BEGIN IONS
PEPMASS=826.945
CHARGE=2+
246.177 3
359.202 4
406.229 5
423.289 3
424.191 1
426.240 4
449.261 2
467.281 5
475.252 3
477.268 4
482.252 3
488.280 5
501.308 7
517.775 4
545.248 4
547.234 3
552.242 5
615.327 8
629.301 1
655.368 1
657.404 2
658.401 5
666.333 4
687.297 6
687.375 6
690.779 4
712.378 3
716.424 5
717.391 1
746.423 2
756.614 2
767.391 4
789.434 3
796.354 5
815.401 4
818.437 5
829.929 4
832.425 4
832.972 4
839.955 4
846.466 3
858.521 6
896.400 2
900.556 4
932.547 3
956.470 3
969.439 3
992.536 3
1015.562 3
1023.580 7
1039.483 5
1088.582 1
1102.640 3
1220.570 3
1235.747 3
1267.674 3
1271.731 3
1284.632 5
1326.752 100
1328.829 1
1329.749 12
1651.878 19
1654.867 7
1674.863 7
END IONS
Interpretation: YYPQLMSLVGNVLR
Certainty: 90%
Other contenders: none
Chemical formula: C76H121N19O20S; Intensity explained: 35%; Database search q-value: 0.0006; Taxon: Mus musculus; Precursor neutral mass: 1651.875 Da
Annotation:
* 424.19 = b3
* 501.31 = y4
* 552.24 = b4
* 655.37 = y12-17^2
* 657.40 = y6
* 796.35 = b6
* 818.44 = precursor-17^2
* 1326.75 = y12

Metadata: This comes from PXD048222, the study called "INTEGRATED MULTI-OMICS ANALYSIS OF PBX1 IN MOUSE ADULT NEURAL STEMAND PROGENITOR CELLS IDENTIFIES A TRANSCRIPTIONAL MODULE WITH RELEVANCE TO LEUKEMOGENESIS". The sample analysed here came from Mus musculus. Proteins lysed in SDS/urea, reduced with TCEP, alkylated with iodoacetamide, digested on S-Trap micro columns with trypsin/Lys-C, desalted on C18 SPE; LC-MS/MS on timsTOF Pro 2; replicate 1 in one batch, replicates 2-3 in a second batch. Proteins were subjected to digestion with trypsin. Run on timsTOF Pro 2. Note that fragments of known charge are reported as if singly charged.